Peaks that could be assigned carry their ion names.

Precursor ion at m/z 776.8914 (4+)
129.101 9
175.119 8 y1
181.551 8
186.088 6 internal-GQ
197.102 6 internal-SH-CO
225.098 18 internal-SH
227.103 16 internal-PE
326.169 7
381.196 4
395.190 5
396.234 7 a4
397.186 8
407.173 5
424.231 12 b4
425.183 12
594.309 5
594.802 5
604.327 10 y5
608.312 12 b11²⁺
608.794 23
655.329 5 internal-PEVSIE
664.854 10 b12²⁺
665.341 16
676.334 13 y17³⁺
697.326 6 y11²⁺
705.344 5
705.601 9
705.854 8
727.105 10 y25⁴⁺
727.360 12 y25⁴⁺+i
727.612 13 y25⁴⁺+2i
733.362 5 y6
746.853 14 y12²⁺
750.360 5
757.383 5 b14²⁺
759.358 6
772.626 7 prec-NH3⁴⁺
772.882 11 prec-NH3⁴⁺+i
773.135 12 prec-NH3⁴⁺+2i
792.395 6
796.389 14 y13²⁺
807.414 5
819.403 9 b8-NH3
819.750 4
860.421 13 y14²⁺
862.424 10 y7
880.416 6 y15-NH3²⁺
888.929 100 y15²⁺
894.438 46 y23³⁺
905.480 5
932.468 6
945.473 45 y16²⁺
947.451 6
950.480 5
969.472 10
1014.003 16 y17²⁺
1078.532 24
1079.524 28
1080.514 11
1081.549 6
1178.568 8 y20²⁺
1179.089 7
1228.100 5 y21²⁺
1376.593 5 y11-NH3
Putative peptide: AKSHPEVSIEHLGQVVQC[+57.0215]SREEGLVC[+57.0215]R
How sure: confident, 99%
Modified residues: carbamidomethylation on C18 and carbamidomethylation on C26
Elemental formula: C129H214N42O43S2
Theoretical neutral mass: 3103.5291 Da
Bond coverage: 15 of 26
Species: Homo sapiens
Measured neutral mass: 3103.536 Da
Order not fixed by the main ion series: A1-K2, S3-H4, P5-E6, S8-E10, Q17-R20, G23-C26

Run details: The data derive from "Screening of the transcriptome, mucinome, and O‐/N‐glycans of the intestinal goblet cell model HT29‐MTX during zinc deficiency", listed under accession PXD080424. Sample: Homo sapiens. Proteins were cut into peptides with trypsin. Recorded with HCD fragmentation (instrument: Orbitrap Eclipse).